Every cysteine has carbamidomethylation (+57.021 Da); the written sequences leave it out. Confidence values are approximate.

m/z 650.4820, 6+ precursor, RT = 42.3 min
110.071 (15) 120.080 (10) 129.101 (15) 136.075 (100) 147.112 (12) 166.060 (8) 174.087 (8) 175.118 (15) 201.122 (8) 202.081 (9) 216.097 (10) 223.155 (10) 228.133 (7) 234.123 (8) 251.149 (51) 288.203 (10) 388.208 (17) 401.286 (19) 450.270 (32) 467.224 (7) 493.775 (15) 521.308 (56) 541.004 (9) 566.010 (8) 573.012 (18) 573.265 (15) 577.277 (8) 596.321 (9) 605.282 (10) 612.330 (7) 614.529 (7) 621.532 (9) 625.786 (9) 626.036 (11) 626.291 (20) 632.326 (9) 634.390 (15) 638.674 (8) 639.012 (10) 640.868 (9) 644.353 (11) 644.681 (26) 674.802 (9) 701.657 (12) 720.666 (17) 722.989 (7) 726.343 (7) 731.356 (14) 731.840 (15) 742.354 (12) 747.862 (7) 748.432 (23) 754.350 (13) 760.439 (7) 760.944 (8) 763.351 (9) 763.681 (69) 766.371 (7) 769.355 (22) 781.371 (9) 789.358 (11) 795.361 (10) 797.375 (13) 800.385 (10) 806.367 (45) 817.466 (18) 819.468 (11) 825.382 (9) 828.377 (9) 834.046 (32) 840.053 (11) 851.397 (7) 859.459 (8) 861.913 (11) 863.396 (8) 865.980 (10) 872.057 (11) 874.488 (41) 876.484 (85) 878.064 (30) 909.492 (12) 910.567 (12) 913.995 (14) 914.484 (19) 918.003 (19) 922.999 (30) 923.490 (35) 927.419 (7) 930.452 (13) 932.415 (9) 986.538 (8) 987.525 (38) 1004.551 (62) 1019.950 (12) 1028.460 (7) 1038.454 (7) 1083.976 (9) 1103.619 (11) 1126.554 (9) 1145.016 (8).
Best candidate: LHHIM(ox)LDIHHACVEHGGEGEQTNYVQGANIAGFVK
Match confidence: high, 98%
Mods: oxidation on M5 | Elemental formula: C169H257N51O52S2 | Error: +0.2 ppm | Explained intensity: 50% | Backbone bonds with an ion: 21 of 34 | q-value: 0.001 | Neutral mass: 3896.848 Da | Order not shown by the fragments: L1-H2, I4-H10, A11-C12, V13-E14, G16-E18, G32-V34
Fragment matches:
ion	m/z
immonium H	110.071
immonium F	120.080
y1-H2O	129.101
immonium Y	136.075
y1	147.112
int. TN	216.097
a2	223.155
int. VQ	228.133
b2	251.149
b3	388.208
y4	450.270
y5	521.308
b10++	632.326
y6	634.390
b18+++	701.657
b19+++	720.666
b12++	747.862
y7	748.432
b20+++	763.681
b21+++	806.367
y8	819.468
b22+++	840.053
y9-NH3	859.459
b14++	861.913
y9	876.484
b23+++	878.064
b15++	930.452
b24+++	932.415
y10-NH3	987.525
y10	1004.551
y11	1103.619
b20++	1145.016

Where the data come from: The protease used was trypsin. Instrument: LTQ Orbitrap Elite; fragmentation: HCD.